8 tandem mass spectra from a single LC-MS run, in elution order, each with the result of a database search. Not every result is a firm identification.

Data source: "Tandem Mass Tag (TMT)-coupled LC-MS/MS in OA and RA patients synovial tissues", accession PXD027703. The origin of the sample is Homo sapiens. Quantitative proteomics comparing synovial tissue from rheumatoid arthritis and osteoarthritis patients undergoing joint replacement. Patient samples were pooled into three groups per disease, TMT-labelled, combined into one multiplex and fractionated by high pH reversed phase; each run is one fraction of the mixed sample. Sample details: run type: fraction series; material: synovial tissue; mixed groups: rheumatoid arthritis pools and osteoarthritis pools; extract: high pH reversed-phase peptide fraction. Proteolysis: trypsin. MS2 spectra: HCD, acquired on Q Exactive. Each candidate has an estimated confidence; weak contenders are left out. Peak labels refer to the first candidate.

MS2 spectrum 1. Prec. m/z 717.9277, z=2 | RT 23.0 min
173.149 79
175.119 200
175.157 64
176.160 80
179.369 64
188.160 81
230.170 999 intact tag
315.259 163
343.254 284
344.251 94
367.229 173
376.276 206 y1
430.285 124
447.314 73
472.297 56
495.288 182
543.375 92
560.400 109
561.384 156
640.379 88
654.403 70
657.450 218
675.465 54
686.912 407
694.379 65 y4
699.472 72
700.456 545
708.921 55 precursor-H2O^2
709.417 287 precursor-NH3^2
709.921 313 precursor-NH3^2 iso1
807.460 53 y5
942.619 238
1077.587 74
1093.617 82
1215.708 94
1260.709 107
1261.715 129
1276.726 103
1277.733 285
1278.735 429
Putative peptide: [TMT6plex]-REILGTC[Carbamidomethyl]K[TMT6plex] (prob. 90%)
Molecular formula: C56[13C]8H113N15[15N]2O17S | Measured neutral mass: 1433.841 Da

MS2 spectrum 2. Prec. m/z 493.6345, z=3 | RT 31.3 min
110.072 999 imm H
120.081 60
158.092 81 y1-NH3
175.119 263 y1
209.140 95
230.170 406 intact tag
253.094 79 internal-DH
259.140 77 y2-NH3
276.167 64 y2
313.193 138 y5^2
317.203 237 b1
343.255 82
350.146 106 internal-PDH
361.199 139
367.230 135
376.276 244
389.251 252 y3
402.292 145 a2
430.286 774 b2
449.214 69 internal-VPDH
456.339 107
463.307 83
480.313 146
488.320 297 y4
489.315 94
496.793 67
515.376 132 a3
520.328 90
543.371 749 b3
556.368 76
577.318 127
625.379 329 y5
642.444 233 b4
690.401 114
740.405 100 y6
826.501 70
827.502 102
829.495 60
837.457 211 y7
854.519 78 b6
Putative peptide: [TMT6plex]-SLLVPDHVITR (prob. 99%)
Molecular formula: C64[13C]4H116N17[15N]O18 | Measured neutral mass: 1477.882 Da

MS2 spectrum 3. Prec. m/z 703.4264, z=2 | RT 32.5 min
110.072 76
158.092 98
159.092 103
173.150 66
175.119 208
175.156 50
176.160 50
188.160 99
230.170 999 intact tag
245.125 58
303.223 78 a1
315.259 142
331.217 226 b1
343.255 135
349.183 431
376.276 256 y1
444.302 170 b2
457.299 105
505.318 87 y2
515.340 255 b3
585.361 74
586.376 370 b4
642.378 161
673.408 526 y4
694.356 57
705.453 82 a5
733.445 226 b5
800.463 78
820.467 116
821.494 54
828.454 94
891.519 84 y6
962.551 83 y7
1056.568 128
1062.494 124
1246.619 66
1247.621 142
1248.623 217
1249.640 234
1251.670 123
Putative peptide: [TMT6plex]-TLAAFPAEK[TMT6plex] (prob. 99%)
Molecular formula: C60[13C]8H110N12[15N]2O17 | Measured neutral mass: 1404.838 Da
Looks chimeric with: [TMT6plex]-INQGWLDSSR/2 at m/z 702.88, with y1 175.119, y3 349.183, b2 457.299, b4 642.378, b5 828.454, b7 1056.568, y9 1062.494

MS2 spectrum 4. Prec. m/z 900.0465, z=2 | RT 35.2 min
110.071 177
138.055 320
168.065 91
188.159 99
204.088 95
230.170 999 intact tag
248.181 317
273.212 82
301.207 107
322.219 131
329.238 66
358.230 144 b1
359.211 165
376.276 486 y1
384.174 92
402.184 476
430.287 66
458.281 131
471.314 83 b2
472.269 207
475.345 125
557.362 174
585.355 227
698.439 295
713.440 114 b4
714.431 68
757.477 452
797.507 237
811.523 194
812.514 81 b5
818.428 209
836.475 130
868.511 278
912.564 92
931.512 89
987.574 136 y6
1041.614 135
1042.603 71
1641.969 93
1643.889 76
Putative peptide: [TMT6plex]-QLLEVQLQQNK[TMT6plex] (prob. 80%)
Measured neutral mass: 1798.078 Da

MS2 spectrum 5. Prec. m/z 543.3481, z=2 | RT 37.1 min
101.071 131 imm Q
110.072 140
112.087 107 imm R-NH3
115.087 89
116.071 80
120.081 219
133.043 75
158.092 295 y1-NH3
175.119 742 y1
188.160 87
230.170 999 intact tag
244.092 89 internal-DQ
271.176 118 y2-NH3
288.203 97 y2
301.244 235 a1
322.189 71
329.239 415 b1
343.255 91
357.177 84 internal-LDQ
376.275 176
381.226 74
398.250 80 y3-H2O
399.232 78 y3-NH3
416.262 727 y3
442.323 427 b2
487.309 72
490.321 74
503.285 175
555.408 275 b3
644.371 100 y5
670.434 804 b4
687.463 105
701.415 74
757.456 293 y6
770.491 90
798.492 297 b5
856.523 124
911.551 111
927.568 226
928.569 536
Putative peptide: [TMT6plex]-VLLDQLR (prob. 98%)
Molecular formula: C46[13C]4H89N12[15N]O13 | Measured neutral mass: 1084.682 Da

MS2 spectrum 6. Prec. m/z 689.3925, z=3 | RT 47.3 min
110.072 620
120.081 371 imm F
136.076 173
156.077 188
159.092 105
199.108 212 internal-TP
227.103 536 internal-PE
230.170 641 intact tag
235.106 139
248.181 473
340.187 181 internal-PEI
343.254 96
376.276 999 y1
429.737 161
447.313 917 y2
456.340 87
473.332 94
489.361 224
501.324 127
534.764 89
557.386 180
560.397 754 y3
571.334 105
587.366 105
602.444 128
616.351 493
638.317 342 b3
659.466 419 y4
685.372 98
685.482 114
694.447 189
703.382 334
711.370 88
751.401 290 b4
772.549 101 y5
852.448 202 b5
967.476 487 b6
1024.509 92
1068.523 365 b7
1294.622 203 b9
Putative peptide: [TMT6plex]-FTC[Carbamidomethyl]ITDTPEIVLAK[TMT6plex] (prob. 99%)
Molecular formula: C88[13C]8H158N18[15N]2O27S | Measured neutral mass: 2065.156 Da

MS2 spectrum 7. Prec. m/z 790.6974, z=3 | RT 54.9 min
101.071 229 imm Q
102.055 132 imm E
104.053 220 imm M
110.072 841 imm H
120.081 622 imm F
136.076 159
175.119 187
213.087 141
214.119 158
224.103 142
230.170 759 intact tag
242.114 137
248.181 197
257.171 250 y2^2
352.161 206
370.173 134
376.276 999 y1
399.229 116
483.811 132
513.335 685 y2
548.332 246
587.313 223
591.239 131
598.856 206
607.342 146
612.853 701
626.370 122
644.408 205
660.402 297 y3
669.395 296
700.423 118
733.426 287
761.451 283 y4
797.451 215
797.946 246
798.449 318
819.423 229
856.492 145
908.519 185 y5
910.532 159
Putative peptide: [Acetyl]-PSQM[Oxidation]EHAMETMMFTFHK[TMT6plex] (prob. 40%); else [Acetyl]-PSQMEHAMETMM[Oxidation]FTFHK[TMT6plex] (prob. 20%); else [Acetyl]-PSQMEHAMETM[Oxidation]MFTFHK[TMT6plex] (prob. 15%); else [Acetyl]-PSQMEHAM[Oxidation]ETMMFTFHK[TMT6plex] (prob. 10%)
Localization is not certain.
Measured neutral mass: 2369.070 Da

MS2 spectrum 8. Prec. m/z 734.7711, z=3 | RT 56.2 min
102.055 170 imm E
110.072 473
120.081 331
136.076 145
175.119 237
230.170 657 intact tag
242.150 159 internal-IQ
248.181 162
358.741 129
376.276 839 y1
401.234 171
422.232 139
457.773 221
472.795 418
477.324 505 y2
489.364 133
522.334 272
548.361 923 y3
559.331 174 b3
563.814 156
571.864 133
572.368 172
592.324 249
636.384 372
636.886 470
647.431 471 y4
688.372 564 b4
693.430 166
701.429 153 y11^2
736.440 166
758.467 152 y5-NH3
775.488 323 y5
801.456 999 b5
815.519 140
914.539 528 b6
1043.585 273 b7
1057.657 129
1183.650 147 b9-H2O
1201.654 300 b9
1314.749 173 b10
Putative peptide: [TMT6plex]-TVEELLETGLIQVATK[TMT6plex] (prob. 99%)
Molecular formula: C93[13C]8H174N20[15N]2O31 | Measured neutral mass: 2201.291 Da